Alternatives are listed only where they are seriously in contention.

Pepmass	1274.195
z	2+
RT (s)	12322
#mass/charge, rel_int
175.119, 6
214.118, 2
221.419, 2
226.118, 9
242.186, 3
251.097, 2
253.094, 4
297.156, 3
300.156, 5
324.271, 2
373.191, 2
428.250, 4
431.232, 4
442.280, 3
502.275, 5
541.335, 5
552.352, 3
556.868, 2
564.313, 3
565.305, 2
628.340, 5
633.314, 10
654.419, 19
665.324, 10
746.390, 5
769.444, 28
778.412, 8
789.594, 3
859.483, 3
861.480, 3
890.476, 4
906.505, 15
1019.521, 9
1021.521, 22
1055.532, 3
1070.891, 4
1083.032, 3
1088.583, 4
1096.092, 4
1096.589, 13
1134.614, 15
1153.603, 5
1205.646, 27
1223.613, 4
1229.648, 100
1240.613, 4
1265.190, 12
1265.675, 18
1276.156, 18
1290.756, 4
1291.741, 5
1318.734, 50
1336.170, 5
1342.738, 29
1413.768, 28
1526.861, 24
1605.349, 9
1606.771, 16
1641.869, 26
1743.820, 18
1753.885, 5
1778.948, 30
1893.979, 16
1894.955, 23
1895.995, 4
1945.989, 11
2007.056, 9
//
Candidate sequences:
#1 LKDALLDHDLALPLC[Carbamidomethyl]LLMAQQR (confidence 0.99)
PTMs: carbamidomethylation on C15 | Monoisotopic mass: 2546.3713 Da | Matched intensity: 71% | From protein: THO complex subunit 2 (THOC2, Q8NI27) | Protein positions: 729-750 | Precursor neutral mass: 2546.375 Da | Order not fixed by the main ion series: L1-K2, P13-L14
Ion assignments: 175.119 -> y(1) | 431.232 -> y(3) | 502.275 -> y(4) | 633.314 -> y(5) | 746.390 -> y(6) | 859.483 -> y(7) | 1019.521 -> y(8) | 1229.648 -> y(10) | 1342.738 -> y(11) | 1413.768 -> y(12) | 1526.861 -> y(13) | 1641.869 -> y(14) | 1778.948 -> y(15) | 1893.979 -> y(16) | 2007.056 -> y(17) | 1096.092 -> y(19)^2 | 1153.603 -> y(20)^2 | 242.186 -> b(2) | 428.250 -> b(4) | 541.335 -> b(5) | 654.419 -> b(6) | 769.444 -> b(7) | 906.505 -> b(8) | 1021.521 -> b(9) | 1134.614 -> b(10) | 1205.646 -> b(11) | 1318.734 -> b(12) | 1265.190 -> p-H2O^2 | 1265.675 -> p-NH3^2 | 253.094 -> int DH | 300.156 -> int DAL

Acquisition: Sample origin: Homo sapiens. The sample: strain: LoVo. Peptides were generated by digestion with trypsin. How were the ions fragmented? By HCD.